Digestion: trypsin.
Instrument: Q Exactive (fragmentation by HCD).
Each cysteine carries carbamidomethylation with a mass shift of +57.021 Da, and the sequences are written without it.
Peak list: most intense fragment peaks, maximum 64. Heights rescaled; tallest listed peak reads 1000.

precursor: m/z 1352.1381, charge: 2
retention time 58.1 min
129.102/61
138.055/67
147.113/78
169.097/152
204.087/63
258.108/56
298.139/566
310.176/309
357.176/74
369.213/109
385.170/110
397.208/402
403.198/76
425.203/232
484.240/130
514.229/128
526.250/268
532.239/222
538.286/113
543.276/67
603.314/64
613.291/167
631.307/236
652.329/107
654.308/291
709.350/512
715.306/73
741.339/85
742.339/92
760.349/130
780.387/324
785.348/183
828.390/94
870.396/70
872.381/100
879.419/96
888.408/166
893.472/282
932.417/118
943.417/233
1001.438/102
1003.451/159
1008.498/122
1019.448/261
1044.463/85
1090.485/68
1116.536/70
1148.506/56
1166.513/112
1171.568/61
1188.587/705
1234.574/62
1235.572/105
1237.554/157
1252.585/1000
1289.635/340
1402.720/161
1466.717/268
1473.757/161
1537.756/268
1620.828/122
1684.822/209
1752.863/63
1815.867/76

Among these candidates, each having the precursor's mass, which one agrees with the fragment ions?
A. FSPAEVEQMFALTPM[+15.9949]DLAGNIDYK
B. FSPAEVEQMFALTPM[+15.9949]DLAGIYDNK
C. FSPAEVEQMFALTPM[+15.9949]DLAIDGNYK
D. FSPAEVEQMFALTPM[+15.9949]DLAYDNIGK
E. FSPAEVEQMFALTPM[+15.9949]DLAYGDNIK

It is A, FSPAEVEQMFALTPM[+15.9949]DLAGNIDYK. Ion types: b and y; matched: 22 for A, 19 for B, 19 for C, 18 for D and 18 for E.

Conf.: 0.99
Identified fragments: 129.102 (y1-H2O); 147.113 (y1); 169.097 (int(PA)); 258.108 (int(EQ)); 298.139 (int(PAE)); 310.176 (y2); 357.176 (int(VEQ)); 385.170 (int(SPAE)); 397.208 (int(PAEV)); 403.198 (b4); 425.203 (y3); 514.229 (b5-H2O); 526.250 (int(PAEVE)); 532.239 (b5); 538.286 (y4); 603.314 (a6); 613.291 (b6-H2O); 631.307 (b6); 652.329 (y5); 654.308 (int(PAEVEQ)); 709.350 (y6); 742.339 (b7-H2O); 760.349 (b7); 780.387 (y7); 870.396 (b8-H2O); 888.408 (b8); 893.472 (y8); 1001.438 (b9-H2O); 1008.498 (y9); 1019.448 (b9); 1148.506 (b10-H2O); 1166.513 (b10); 1188.587 (y11-CH4SO); 1234.574 (y11-H2O); 1237.554 (b11); 1252.585 (y11); 1289.635 (y12-CH4SO); 1402.720 (y13-CH4SO); 1466.717 (y13); 1473.757 (y14-CH4SO); 1537.756 (y14); 1620.828 (y15-CH4SO); 1684.822 (y15); 1815.867 (y16)